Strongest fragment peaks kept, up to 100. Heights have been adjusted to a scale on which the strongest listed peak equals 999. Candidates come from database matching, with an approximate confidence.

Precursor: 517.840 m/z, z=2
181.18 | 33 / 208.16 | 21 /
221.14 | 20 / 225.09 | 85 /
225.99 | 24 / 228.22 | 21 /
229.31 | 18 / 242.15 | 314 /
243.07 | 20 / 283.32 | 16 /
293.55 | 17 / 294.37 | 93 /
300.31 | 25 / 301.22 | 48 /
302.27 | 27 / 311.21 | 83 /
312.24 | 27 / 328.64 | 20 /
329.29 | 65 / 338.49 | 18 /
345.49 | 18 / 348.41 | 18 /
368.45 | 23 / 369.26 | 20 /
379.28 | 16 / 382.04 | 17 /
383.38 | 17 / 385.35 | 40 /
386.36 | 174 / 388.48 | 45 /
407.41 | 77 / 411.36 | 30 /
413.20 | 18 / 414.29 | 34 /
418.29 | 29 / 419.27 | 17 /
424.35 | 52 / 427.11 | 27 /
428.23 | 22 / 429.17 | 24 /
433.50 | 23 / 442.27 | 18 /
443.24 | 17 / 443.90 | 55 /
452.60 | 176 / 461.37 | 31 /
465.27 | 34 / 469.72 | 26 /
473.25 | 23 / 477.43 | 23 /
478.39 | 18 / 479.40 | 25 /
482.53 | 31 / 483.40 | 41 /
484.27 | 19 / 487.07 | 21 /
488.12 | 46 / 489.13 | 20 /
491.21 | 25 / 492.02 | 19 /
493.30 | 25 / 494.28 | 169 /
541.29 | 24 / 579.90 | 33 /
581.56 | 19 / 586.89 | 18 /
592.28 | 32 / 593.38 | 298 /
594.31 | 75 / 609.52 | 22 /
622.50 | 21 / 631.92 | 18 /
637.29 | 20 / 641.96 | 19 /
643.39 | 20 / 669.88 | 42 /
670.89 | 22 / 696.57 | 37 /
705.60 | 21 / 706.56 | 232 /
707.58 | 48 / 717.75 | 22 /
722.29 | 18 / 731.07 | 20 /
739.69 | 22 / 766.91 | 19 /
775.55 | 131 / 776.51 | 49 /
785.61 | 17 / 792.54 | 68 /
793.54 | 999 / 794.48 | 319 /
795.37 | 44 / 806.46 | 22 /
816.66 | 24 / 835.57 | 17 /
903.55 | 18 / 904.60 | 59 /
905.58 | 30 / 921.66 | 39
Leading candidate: IQSLVSILR(+6)
How sure: confident, 99%
Mods: a heavy SILAC label on R9; Theoretical neutral mass: 1033.6591 Da; Backbone bonds with an ion: 8 of 8; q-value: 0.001; Source protein: H(+)/Cl(-) exchange transporter 6 (CLCN6, P51797); Residues: 618-626; Order not shown by the fragments: none
Peaks accounted for: 181.18: y1; 294.37: y2; 407.41: y3; 494.28: y4; 593.38: y5; 706.56: y6; 793.54: y7; 921.66: y8; 242.15: b2; 329.29: b3; 541.29: b5; 775.55: y7-H2O; 904.60: y8-NH3; 452.60: y8-H2O++; 225.09: b2-NH3; 311.21: b3-H2O; 424.35: b4-H2O; 301.22: a3; 594.31: y5 isotope; 707.58: y6 isotope; 794.48: y7 isotope; 905.58: y8-NH3 isotope

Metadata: The biological source of the sample is Homo sapiens. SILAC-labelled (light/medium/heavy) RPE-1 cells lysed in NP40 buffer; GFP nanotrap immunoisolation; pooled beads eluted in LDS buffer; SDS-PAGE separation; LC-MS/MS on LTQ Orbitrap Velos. Recorded for this sample: strain: RPE-1; material: cell lysate; extract: GFP nanotrap immunoprecipitation; silac channels: GFP (light), GFP-SNX3 (medium), GFP-SNX12 (heavy). The proteins underwent trypsin digestion. MS2 spectra: CID, acquired on LTQ Orbitrap Velos. Fragment m/z values are accurate only to about 0.5.